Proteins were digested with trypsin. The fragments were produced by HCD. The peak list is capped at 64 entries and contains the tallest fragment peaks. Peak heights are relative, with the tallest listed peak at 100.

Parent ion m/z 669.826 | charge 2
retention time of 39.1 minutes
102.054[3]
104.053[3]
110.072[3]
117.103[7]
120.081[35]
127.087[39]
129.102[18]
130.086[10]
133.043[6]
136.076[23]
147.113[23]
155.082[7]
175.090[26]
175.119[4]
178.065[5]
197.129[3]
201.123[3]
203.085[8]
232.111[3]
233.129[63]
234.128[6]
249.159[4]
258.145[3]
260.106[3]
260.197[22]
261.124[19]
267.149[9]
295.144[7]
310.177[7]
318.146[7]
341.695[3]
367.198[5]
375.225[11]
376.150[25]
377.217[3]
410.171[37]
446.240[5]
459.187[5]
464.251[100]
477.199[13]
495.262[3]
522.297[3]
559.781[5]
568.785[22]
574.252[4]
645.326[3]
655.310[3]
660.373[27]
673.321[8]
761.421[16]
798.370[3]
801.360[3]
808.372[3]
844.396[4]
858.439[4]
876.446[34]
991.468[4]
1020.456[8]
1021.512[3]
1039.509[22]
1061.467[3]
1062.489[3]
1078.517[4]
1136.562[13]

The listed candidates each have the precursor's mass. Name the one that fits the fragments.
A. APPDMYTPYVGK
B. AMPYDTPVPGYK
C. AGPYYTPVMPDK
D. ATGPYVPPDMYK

B, i.e. AMPYDTPVPGYK.

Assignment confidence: secure
Annotation: y4 (464.251) | PY-CO internal (233.129) | PG-CO internal (127.087) | y8 (876.446) | y6 (660.373) | a2 (175.090) | PYD internal (376.150) | immonium Y (136.076) | y1 (147.113) | y9 (1039.509) | y10++ (568.785) | PY internal (261.124) | y1-H2O (129.102) | y7 (761.421) | PYDT internal (477.199) | y10 (1136.562) | y1-NH3 (130.086) | b2 (203.085) | PYDTPV internal (673.321) | PGY internal (318.146) | PG internal (155.082) | y2 (310.177) | y3 (367.198) | y4-H2O (446.240) | y10-H2O++ (559.781) | PYDTP internal (574.252) | y8-H2O (858.439) | PV internal (197.129) | immonium M (104.053)